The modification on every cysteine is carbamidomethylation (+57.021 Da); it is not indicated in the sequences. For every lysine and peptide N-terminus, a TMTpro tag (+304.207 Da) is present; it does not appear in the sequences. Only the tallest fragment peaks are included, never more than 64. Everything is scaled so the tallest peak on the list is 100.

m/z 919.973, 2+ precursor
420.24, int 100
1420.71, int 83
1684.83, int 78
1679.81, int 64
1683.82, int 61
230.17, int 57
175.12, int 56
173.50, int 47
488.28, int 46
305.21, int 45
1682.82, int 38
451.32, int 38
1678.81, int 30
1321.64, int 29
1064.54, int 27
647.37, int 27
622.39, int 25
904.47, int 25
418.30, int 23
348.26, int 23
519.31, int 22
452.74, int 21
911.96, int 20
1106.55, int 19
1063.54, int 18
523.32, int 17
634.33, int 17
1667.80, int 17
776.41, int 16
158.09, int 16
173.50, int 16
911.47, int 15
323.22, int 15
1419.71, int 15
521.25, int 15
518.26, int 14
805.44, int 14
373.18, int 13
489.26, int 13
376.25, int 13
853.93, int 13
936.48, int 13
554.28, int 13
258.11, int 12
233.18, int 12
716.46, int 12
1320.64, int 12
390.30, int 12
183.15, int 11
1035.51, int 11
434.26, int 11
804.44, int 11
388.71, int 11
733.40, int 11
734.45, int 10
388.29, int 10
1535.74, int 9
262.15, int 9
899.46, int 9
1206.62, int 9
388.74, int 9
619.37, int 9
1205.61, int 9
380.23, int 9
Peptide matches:
  DVQEQMAVLMQSR	0.99
Modified residues: only the fixed ones
Intensity explained: 32%
Bonds covered: 11 of 12
Source protein: Rab GTPase-binding effector protein 1 (Rabep1, O35550)
Annotated peaks:
y1-NH3 158.09
y1 175.12
y2 262.15
cleaved tag 305.21
y3-NH3 373.18
b1 420.24
b2 519.31
y4 521.25
a3 619.37
y5 634.33
b3 647.37
y6 733.40
b4 776.41
y7 804.44
b5 904.47
b6 1035.51
y9 1063.54
b7 1106.55
b8 1205.61
b8 isotope 1206.62
y11 1320.64
y12 1419.71

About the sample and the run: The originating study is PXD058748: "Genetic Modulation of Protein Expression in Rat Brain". The sample derives from Rattus norvegicus. Proteolysis was carried out with trypsin. MS2 spectra: HCD, acquired on Orbitrap Fusion.